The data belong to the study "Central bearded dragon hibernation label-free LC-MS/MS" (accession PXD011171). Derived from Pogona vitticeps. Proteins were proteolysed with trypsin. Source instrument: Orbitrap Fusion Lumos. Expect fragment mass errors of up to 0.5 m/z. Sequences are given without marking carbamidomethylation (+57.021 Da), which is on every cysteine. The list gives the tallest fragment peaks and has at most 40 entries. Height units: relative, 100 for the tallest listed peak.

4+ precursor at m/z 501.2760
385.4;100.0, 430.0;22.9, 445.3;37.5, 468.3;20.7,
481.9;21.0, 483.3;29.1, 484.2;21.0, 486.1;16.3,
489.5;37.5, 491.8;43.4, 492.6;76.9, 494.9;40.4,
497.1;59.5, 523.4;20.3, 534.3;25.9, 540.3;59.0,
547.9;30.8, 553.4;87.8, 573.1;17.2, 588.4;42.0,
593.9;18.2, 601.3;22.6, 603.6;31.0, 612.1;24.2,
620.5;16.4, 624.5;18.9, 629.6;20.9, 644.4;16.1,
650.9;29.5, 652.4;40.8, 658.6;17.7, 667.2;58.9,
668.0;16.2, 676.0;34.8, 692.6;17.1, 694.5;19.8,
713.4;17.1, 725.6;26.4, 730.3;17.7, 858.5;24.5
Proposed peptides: {"VREPAVQQHVKETDPIR": "99%"}
Theoretical neutral mass: 2001.0756 Da
Mass error: -0.3 ppm
Share of listed intensity explained: 52%
Bond coverage: 9 of 16
Protein: Hydroxyacylglutathione hydrolase, mitochondrial (HAGH, A0A6J0UNH7)
Residues: 273-289
Organism: Pogona vitticeps
Observed mass: 2001.075 Da
Stretches of unproven order: V1-A5, T13-D14, P15-R17
Explained peaks:
385.4  y3
601.3  y5
730.3  y6
858.5  y7
430.0  y7²⁺
547.9  y9²⁺
612.1  y10²⁺
676.0  y11²⁺
725.6  y12²⁺
553.4  b5
652.4  b6
523.4  b9²⁺
573.1  b10²⁺
483.3  y4-NH3
713.4  y6-NH3
692.6  b12-H2O²⁺
624.5  a6
540.3  y14³⁺ or b14³⁺
497.1  p-H2O⁴⁺